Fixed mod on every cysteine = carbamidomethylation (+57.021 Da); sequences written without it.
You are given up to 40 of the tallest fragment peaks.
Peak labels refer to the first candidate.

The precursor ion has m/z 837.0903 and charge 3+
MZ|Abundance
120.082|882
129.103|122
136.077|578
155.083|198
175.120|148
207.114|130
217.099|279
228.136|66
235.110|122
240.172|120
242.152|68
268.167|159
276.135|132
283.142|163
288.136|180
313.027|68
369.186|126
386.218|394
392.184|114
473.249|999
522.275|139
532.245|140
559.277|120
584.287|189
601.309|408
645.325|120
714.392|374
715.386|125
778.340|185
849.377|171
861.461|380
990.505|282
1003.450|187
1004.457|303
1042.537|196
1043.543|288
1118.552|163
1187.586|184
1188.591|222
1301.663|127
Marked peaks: F immonium (120.082); Y immonium (136.077); y1 (175.120); a2 (207.114); b2-H2O (217.099); b2 (235.110); internal-LQ (242.152); internal-FQ (276.135); b3-H2O (288.136); y3-NH3 (369.186); y3 (386.218); internal-IDY (392.184); y4 (473.249); y5-NH3 (584.287); y5 (601.309); y6 (714.392); y7 (861.461); y8 (990.505); y9 (1118.552)
Matches:
- FSAIDYLLFSSFQEFLQSPNR (90%)
Modifications: none | Molecular formula: C118H169N27O34 | Theoretical neutral mass: 2508.2325 Da | Cleavages seen: 9 of 20 | Precursor neutral mass: 2508.249 Da

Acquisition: Biological source: Homo sapiens. Fragmentation: HCD.